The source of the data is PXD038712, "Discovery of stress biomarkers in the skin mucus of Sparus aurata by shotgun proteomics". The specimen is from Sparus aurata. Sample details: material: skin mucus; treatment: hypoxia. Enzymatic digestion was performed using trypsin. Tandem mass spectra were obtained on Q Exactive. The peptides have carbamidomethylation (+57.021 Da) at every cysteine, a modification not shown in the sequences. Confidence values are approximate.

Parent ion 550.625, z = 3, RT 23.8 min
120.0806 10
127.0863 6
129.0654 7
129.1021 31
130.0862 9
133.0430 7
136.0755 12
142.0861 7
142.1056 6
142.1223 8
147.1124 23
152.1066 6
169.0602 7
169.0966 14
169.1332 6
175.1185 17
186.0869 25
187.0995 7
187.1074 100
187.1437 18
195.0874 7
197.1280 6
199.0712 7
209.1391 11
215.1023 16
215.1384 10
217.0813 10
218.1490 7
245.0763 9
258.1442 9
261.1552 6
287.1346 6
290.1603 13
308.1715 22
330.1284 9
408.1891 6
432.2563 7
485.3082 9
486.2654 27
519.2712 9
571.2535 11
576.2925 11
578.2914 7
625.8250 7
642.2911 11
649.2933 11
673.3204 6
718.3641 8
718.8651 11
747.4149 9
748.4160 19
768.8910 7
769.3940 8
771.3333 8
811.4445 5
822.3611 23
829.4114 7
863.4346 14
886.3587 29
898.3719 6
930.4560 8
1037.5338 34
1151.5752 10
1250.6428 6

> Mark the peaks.
147.1124 y1 +K
432.2563 y3 +RE
811.4445 y6 +ELH
1037.5338 y8 +PE
519.2712 y8²⁺
1151.5752 y9 +N
576.2925 y9²⁺
1250.6428 y10 +V
625.8250 y10²⁺
718.3641 y12²⁺ +GQ
768.8910 y13²⁺ +T
215.1384 b2 +LT
129.1021 y1-H2O
130.0862 y1-NH3
258.1442 y2-H2O
197.1280 b2-H2O
187.1437 a2
287.1346 internal TGQ
718.8651 y12²⁺ 13C
769.3940 y13²⁺ 13C

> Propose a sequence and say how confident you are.
LTGQVNPEELHREK [99%]
Likely co-fragmented peptide: DVDEAYM[+15.9949]NK (2+, m/z 550.73): b2 215.1023, y2 261.1552, b3 330.1284, y3 408.1891, y4 571.2535, y5 642.2911, y6 771.3333, y7 886.3587